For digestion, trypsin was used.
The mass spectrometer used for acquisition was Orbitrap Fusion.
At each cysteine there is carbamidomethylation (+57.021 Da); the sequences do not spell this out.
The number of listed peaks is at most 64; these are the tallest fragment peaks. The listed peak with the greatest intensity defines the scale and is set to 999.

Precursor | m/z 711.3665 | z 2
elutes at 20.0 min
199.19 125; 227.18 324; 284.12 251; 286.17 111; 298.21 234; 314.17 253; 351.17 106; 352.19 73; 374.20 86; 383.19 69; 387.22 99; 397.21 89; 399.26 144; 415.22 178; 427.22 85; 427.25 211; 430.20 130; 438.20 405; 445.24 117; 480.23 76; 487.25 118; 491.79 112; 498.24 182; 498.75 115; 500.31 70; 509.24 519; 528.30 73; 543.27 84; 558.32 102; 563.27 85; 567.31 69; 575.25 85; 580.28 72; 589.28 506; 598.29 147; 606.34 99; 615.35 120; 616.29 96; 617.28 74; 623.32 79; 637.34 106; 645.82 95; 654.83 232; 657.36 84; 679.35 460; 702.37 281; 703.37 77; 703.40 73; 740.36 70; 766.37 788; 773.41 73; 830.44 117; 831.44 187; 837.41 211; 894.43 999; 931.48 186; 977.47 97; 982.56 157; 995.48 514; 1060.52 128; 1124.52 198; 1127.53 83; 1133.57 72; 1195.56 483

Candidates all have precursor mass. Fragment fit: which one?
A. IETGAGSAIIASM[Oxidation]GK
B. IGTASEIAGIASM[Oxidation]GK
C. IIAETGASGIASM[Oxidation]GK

IIAETGASGIASM[Oxidation]GK, listed as C. Series b and y, matched ions: 5 for A, 5 for B and 17 for C.

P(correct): 0.99
Fragment ions:
| m/z | ion |
|---|---|
| 894.43 | y10+ |
| 766.37 | y8+ |
| 509.24 | y5+ |
| 995.48 | y11+ |
| 589.28 | y13-H2O++ |
| 1195.56 | y13+ |
| 679.35 | y7+ |
| 438.20 | y4+ |
| 227.18 | b2+ |
| 702.37 | y8-CH4SO+ |
| 314.17 | internal-IAE |
| 298.21 | b3+ |
| 654.83 | y14++ |
| 427.25 | b4+ |
| 837.41 | y9+ |
| 1124.52 | y12+ |
| 931.48 | y11-CH4SO+ |
| 498.24 | y11++ |
| 415.22 | internal-IAET |
| 598.29 | y13++ |
| 399.26 | a4+ |
| 1060.52 | y12-CH4SO+ |
| 615.35 | y7-CH4SO+ |
| 445.24 | y5-CH4SO+ |
| 830.44 | y10-CH4SO+ |
| 351.17 | y3+ |
| 558.32 | y6-CH4SO+ |
| 977.47 | y11-H2O+ |
| 645.82 | y14-H2O++ |
| 374.20 | y4-CH4SO+ |
| 528.30 | b5+ |
| 773.41 | y9-CH4SO+ |
| 500.31 | a5+ |
| 567.31 | b6-H2O+ |